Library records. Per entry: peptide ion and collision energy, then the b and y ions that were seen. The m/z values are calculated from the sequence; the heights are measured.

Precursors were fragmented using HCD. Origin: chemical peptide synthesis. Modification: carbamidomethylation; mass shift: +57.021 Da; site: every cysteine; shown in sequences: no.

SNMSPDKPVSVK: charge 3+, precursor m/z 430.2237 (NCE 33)
147.113   33 = y1+
202.082   48 = b2+
246.181   8 = y2+
265.171   8 = y5++
329.218   5 = y6++
333.123   4 = b3+
333.213   19 = y3+
386.732   4 = y7++
432.282   7 = y4+
435.258   100 = y8++
478.774   36 = y9++
529.334   61 = y5+
544.294   5 = y10++
601.316   3 = y11++
657.429   26 = y6+
772.456   25 = y7+
869.509   24 = y8+
956.541   8 = y9+

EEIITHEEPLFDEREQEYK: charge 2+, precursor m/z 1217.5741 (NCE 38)
147.113   4 = y1+
259.092   100 = b2+
310.176   8 = y2+
372.177   49 = b3+
485.261   7 = b4+
567.277   4 = y4+
586.308   7 = b5+
696.320   2 = y5+
723.367   13 = b6+
727.352   2 = y11++
852.421   29 = y6+
924.924   7 = y14++
975.447   6 = y15++
981.464   71 = y7+
998.468   1 = b16++
1096.491   7 = y8+
1144.521   6 = b18++
1243.559   7 = y9+
1356.643   2 = y10+
1453.685   30 = b12+
1582.727   7 = b13+
1711.781   2 = y13+

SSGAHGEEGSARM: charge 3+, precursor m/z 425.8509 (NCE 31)
150.058   2 = y1+
175.071   27 = b2+
232.618   4 = y4++
306.159   4 = y2+
377.197   18 = y3+
440.189   4 = b5+
464.229   14 = y4+
487.211   100 = y9++
521.250   46 = y5+
522.730   9 = y10++
551.241   62 = y11++
594.757   78 = y12++
626.253   5 = b7+
650.293   22 = y6+
779.335   18 = y7+
836.357   89 = y8+

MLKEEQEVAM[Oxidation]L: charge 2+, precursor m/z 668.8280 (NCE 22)
132.102   3 = y1+
245.132   11 = b2+
279.137   87 = y2+
350.174   79 = y3+
373.227   7 = b3+
444.710   4 = b7++
449.243   17 = y4+
494.244   16 = b8++
502.269   6 = b4+
529.763   52 = b9++
578.285   12 = y5+
603.281   100 = b10++
631.312   16 = b5+
706.344   9 = y6+
759.371   19 = b6+
835.387   3 = y7+
888.413   28 = b7+
964.429   8 = y8+
987.482   90 = b8+
1058.519   93 = b9+
1092.524   24 = y9+
1205.554   14 = b10+

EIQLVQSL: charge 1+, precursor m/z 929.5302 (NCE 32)
132.102   3 = y1+
219.134   1 = y2+
243.134   8 = b2+
347.193   7 = y3+
371.193   100 = b3+
446.261   2 = y4+
484.277   45 = b4+
583.345   11 = b5+

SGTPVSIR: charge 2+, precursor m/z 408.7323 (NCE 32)
145.061   8 = b2+
175.119   12 = y1+
246.108   9 = b3+
286.182   55 = y5++
288.203   4 = y2+
336.706   1 = y6++
375.235   47 = y3+
474.303   44 = y4+
571.356   100 = y5+
672.404   3 = y6+
729.425   2 = y7+

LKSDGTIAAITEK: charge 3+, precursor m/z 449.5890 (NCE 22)
147.113   3 = y1+
242.186   2 = b2+
245.647   4 = y4++
276.155   3 = y2+
281.166   5 = y5++
301.661   4 = b6++
316.684   18 = y6++
358.203   6 = b7++
373.226   10 = y7++
377.203   24 = y3+
393.721   8 = b8++
429.240   4 = b9++
444.245   4 = b4+
490.287   37 = y4+
501.267   2 = b5+
561.324   67 = y5+
602.314   62 = b6+
617.338   2 = y12++
632.361   100 = y6+
715.398   29 = b7+
745.445   9 = y7+
786.436   9 = b8+
857.473   5 = b9+